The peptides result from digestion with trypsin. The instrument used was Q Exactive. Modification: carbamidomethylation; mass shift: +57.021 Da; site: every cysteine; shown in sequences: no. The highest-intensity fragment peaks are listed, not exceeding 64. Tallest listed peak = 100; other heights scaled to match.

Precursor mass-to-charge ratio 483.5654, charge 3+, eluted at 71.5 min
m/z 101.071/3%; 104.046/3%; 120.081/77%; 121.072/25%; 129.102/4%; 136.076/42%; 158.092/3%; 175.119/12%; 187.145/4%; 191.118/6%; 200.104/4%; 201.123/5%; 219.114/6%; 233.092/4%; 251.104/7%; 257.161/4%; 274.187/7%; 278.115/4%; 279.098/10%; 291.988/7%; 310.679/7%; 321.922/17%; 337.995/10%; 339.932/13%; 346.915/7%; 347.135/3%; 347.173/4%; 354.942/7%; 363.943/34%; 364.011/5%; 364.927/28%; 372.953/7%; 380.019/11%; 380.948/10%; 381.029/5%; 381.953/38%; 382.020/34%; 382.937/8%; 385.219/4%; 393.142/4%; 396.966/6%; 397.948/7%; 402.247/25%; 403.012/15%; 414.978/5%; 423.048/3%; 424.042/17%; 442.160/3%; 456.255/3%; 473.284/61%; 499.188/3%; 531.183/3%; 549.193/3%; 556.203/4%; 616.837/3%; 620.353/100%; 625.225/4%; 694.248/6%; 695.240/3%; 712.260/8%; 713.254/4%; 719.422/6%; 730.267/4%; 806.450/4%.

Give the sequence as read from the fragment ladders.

Given a precursor m/z of 483.5654 and a charge of 3+, the neutral mass equals 1447.674 Da.

y-ion series, C-terminus onward, starting at 19.018 (water plus a proton):
y1 175.119: +156.101 = R
y2 274.187: +99.068 = V
y3 402.247: +128.060 = Q
y4 473.284: +71.037 = A
y5 620.353: +147.069 = F
y6 719.422: +99.069 = V
y7 806.450: +87.028 = S
Subtract the last y ion from the whole peptide (MH+): 642.23 = residues not identified by this step

b ions in order from the N-terminus, measured from a proton (1.007):
b2 279.098: +278.091 = a gap that could be D + Y, or F + M, or M + M(+15.99)
b3 442.160: +163.062 = Y
b4 499.188: +57.028 = G
b5 556.203: +57.015 = G
b7 730.267: +174.064 = maybe S + S

Between the cleavages of b 556.203 and y 806.450, by the precursor mass: 87.04 = S

Result: [278.091]YGGSSVFAQVR, incomplete where a mass is shown.

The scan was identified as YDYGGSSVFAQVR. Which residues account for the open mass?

278.091 = YD (calculated 278.090)
Whole peptide: calculated 1447.673 Da, measured 1447.674.

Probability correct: 0.99
Ions assigned: 101.071: immonium Q | 120.081: immonium F | 136.076: immonium Y | 158.092: y1-17 | 175.119: y1 | 191.118: internal-FA-28 | 200.104: internal-AQ | 219.114: internal-FA | 251.104: a2 | 257.161: y2-17 | 274.187: y2 | 278.115: internal-YGG | 279.098: b2 | 310.679: y5(2+) | 347.173: internal-FAQ | 385.219: y3-17 | 393.142: internal-DYGG | 402.247: y3 | 442.160: b3 | 456.255: y4-17 | 473.284: y4 | 499.188: b4 | 556.203: b5 | 620.353: y5 | 625.225: b6-18 | 712.260: b7-18 | 719.422: y6 | 730.267: b7 | 806.450: y7